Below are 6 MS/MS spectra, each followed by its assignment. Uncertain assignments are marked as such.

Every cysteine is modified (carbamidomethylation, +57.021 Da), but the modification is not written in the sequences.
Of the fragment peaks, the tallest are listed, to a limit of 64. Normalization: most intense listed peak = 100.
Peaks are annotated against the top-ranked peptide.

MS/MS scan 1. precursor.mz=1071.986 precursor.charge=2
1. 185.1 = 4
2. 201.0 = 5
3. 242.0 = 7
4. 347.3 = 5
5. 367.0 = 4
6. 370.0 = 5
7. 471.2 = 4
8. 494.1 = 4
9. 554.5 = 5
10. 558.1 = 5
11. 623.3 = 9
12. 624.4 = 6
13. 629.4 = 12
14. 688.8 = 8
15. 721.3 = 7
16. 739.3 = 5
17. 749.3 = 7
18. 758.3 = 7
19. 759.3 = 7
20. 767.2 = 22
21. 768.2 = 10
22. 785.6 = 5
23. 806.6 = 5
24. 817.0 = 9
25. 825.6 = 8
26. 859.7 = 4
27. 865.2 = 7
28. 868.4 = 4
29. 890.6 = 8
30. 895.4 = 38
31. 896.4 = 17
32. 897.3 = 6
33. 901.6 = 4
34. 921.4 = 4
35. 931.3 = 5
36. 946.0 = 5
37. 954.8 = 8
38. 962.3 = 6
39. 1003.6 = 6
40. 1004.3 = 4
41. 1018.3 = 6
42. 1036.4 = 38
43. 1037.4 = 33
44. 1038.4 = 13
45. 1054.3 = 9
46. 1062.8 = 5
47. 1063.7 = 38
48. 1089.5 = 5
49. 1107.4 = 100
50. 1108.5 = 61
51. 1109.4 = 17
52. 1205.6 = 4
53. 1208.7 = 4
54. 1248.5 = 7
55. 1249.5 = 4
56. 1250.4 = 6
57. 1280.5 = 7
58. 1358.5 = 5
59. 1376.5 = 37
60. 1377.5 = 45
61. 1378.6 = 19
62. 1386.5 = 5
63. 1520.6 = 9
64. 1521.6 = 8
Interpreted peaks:
y_1	185.1
y_2	242.0
b_3-H2O	347.3
y_3	370.0
y_4	471.2
b_4	494.1
b_5	623.3
y_6	629.4
y_13^2	688.8
a_7	739.3
b_7-H2O	749.3
y_7	758.3
b_7	767.2
b_7+i	768.2
y_8	895.4
y_8+i	896.4
b_9	921.4
b_10-H2O	1018.3
b_10	1036.4
y_10-H2O	1089.5
y_10	1107.4
y_10+i	1108.5
b_12	1248.5
b_12+i	1249.5
y_13-H2O	1358.5
y_13	1376.5
y_15	1520.6
y_15+i	1521.6
Best match: K[+8.0142]VEEEGSPGDPDHEASTQGR[+10.0083]
Estimated probability: 99%
Calculated mass: 2141.9580 Da
Bonds covered: 12 of 19
Protein's organism: Homo sapiens

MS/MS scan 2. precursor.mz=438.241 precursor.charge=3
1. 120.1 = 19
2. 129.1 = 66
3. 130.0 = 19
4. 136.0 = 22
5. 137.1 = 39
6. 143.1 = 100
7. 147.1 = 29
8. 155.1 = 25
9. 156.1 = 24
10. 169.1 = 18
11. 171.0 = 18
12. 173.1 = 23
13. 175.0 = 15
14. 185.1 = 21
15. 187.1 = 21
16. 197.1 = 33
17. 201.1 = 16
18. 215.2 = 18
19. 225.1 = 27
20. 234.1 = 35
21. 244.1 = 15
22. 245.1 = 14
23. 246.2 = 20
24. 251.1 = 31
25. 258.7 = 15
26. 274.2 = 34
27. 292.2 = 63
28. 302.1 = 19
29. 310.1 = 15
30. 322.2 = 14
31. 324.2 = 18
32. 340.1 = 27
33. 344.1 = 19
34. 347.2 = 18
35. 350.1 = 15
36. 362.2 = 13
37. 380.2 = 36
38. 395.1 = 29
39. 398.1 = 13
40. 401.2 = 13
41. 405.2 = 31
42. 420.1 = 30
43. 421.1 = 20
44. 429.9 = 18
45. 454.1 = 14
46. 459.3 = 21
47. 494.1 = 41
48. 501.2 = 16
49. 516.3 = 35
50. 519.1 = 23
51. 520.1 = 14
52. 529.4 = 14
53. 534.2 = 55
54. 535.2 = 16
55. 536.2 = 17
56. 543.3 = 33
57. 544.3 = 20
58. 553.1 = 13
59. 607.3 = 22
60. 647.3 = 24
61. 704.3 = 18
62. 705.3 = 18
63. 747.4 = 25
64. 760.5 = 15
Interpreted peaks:
y_1-H2O	137.1
y_1	155.1
y_2-H2O	274.2
y_2	292.2
y_5^2	324.2
y_3	405.2
b_4	454.1
y_4	534.2
y_4+i	535.2
b_5	553.1
y_5	647.3
y_6	760.5
Best match: NDSHVLIELHK[+8.0142]
Estimated probability: 99%
Calculated mass: 1311.7026 Da
Bonds covered: 7 of 10
Protein's organism: Homo sapiens

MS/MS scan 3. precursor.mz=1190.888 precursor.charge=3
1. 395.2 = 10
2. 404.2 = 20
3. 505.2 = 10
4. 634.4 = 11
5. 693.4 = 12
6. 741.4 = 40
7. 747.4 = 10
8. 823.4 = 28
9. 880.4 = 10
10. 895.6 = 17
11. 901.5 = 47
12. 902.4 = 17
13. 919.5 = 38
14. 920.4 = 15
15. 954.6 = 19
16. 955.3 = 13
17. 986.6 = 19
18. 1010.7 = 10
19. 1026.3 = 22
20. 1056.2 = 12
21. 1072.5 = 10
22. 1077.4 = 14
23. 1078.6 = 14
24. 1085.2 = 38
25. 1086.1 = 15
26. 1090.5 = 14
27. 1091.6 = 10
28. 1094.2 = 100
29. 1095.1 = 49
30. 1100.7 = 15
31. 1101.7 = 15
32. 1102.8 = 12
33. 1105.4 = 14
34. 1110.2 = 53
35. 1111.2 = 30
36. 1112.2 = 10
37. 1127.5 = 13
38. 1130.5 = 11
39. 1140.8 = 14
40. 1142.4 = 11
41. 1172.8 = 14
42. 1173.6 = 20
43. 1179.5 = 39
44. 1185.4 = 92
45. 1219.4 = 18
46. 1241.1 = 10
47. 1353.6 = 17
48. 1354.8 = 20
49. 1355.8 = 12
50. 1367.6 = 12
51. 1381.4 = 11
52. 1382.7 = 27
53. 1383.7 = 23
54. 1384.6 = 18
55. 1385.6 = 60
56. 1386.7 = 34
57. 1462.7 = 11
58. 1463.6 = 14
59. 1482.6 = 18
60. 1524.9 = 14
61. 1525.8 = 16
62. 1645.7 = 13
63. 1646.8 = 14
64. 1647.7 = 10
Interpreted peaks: -
Best match: no peptide assigned

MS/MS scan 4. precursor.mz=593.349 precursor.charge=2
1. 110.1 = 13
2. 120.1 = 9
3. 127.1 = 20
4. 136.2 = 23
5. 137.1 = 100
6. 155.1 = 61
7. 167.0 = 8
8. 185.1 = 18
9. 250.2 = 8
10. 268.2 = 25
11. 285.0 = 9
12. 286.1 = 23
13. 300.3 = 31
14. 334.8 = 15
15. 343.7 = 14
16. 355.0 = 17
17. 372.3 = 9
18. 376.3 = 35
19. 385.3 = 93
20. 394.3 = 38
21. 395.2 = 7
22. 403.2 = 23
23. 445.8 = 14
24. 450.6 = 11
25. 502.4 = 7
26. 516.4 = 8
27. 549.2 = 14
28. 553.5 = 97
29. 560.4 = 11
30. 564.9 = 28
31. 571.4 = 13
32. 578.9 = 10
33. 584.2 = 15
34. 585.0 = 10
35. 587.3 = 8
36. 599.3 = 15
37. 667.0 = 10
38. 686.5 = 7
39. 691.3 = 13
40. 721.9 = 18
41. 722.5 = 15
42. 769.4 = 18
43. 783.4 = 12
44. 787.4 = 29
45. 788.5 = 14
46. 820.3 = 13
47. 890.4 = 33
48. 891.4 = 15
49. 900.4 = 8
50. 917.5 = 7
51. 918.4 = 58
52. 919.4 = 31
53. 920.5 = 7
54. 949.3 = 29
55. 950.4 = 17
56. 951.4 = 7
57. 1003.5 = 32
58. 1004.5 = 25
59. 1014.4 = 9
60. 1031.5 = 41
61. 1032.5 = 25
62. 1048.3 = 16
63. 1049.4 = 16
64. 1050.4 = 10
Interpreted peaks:
immonium H	110.1
y_1-H2O	137.1
y_1	155.1
y_2-H2O	250.2
y_2	268.2
b_5^2	300.3
y_6^2 or b_6^2	343.7
b_3-H2O or b_7-H2O^2	385.3
b_7^2	394.3
b_3	403.2
b_9^2	516.4
prec-H2O^2	584.2
y_5	587.3
b_5	599.3
b_7-H2O	769.4
y_7	783.4
b_7	787.4
b_7+i	788.5
b_8-H2O	900.4
b_8	918.4
b_8+i	919.4
b_9-NH3	1014.4
b_9	1031.5
b_9+i	1032.5
Best match: R[+10.0083]VHPVSTMIK[+8.0142]
Estimated probability: 99%
Calculated mass: 1184.6819 Da
Bonds covered: 5 of 9
Protein's organism: Homo sapiens

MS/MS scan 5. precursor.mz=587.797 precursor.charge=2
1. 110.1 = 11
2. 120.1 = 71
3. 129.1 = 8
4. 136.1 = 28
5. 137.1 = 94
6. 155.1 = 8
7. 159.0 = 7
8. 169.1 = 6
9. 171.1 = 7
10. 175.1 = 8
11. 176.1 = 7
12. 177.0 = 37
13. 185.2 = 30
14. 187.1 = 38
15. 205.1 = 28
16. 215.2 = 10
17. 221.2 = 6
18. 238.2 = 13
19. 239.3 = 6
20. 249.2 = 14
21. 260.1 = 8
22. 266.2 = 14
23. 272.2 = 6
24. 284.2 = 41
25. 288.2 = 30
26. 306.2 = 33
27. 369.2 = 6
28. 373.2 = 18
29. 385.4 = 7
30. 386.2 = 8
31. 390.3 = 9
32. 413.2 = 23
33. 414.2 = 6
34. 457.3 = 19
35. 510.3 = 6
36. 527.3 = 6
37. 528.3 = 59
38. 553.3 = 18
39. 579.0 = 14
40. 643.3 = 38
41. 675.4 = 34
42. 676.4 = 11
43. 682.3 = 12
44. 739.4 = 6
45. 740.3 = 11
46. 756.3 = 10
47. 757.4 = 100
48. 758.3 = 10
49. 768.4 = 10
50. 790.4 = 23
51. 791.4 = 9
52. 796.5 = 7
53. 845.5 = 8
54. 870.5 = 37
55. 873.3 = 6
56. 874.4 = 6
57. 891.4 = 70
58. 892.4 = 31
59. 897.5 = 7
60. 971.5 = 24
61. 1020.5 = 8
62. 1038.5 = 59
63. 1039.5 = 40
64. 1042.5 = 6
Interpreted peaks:
immonium F	120.1
y_1	185.2
b_2-H2O or y_2-H2O	266.2
y_2 or b_2	284.2
b_3	385.4
y_3	413.2
y_3+i	414.2
y_4-H2O	510.3
y_4	528.3
prec-H2O^2	579.0
y_5	675.4
y_5+i	676.4
y_6	790.4
y_6+i	791.4
y_7	891.4
y_7+i	892.4
y_8-H2O	1020.5
y_8	1038.5
y_8+i	1039.5
Best match: K[+8.0142]FTDFDEVR[+10.0083]
Estimated probability: 99%
Calculated mass: 1173.5785 Da
Bonds covered: 7 of 8

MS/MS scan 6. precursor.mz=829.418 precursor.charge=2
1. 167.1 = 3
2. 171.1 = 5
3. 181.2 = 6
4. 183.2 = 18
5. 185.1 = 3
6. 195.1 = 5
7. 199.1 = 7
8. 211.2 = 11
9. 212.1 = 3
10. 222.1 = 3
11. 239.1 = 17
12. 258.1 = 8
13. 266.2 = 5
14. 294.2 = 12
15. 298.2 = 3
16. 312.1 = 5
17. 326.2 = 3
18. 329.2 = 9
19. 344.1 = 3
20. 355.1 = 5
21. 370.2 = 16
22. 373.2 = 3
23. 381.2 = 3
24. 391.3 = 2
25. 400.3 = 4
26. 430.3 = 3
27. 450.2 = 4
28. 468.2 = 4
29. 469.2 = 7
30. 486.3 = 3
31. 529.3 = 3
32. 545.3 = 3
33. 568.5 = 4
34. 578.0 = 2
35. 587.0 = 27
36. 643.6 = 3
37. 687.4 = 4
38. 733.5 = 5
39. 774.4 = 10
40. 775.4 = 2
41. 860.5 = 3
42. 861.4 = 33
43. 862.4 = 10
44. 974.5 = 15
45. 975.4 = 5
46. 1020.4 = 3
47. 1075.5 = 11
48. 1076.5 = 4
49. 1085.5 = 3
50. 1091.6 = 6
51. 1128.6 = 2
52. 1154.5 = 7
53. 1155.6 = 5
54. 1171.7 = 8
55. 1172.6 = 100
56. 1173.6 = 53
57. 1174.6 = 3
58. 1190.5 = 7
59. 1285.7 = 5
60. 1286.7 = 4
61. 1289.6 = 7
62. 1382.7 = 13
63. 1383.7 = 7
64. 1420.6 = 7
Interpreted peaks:
y_1-H2O	167.1
y_1	185.1
b_3-H2O	258.1
b_4-H2O	355.1
b_4	373.2
y_3	400.3
b_5-H2O	468.2
b_5-NH3	469.2
b_5	486.3
y_4	529.3
y_11^2	587.0
y_6	687.4
y_7	774.4
y_7+i	775.4
y_8	861.4
y_8+i	862.4
y_9	974.5
y_9+i	975.4
y_10	1075.5
y_10+i	1076.5
y_11-H2O	1154.5
y_11	1172.6
y_11+i	1173.6
y_12	1285.7
y_12+i	1286.7
y_13	1382.7
y_13+i	1383.7
Best match: SSTPLPTISSSAENTR[+10.0083]
Estimated probability: 99%
Calculated mass: 1656.8194 Da
Bonds covered: 11 of 15
Protein's organism: Homo sapiens

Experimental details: Biological source: Homo sapiens. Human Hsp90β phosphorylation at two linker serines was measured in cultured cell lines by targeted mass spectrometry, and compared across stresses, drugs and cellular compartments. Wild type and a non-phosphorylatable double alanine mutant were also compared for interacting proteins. MS used: Orbitrap Fusion. MS2 resolution: low (0.5 m/z tolerance).